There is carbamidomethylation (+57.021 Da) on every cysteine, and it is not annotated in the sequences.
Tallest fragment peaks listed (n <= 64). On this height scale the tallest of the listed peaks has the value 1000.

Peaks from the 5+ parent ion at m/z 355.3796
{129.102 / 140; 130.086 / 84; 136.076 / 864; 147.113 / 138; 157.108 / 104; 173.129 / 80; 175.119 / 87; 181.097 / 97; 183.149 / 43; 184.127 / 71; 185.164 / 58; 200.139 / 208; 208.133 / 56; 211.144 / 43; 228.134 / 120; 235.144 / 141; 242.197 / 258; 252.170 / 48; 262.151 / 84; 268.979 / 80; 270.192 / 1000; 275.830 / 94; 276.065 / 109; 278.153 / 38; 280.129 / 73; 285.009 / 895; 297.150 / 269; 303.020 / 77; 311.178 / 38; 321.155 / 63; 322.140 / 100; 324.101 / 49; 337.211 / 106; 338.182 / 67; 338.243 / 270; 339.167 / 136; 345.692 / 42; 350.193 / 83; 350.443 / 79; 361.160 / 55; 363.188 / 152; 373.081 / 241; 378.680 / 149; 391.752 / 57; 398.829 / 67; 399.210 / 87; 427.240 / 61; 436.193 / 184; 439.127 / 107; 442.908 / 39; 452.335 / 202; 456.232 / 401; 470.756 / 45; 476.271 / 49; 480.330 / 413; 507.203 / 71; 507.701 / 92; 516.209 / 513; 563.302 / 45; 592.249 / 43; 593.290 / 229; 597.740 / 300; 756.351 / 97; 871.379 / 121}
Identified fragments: 175.119 y1, 262.151 y2, 399.210 y3, 456.232 y4, 593.290 y5, 297.150 y5^2+, 756.351 y6, 378.680 y6^2+, 871.379 y7, 436.193 y7^2+, 516.209 y8^2+, 597.740 y9^2+, 398.829 y9^3+, 270.192 b2, 184.127 b3^2+, 480.330 b4, 157.108 y1-H2O, 507.203 y8-H2O^2+, 507.701 y8-NH3^2+, 242.197 a2, 452.335 a4, 183.149 int. LP-CO, 211.144 int. LP, 276.065 int. CD, 324.101 int. YC, 439.127 int. YCD, 136.076 imm Y
Call: RLPLVYCDYHGHSR
Probability: 99%
Modified residues: only the fixed ones
Matched intensity: 59%
Protein: Cytosolic carboxypeptidase 1 (AGTPBP1, Q9UPW5)
Precursor neutral mass: 1771.862 Da
Stretches of unproven order: R1-L2

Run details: The material is from Homo sapiens. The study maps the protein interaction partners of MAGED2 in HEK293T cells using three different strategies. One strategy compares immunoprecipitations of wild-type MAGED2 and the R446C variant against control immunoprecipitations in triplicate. Sample details: strain: HEK293T; material: cells. Enzyme: trypsin. The fragmentation method was HCD.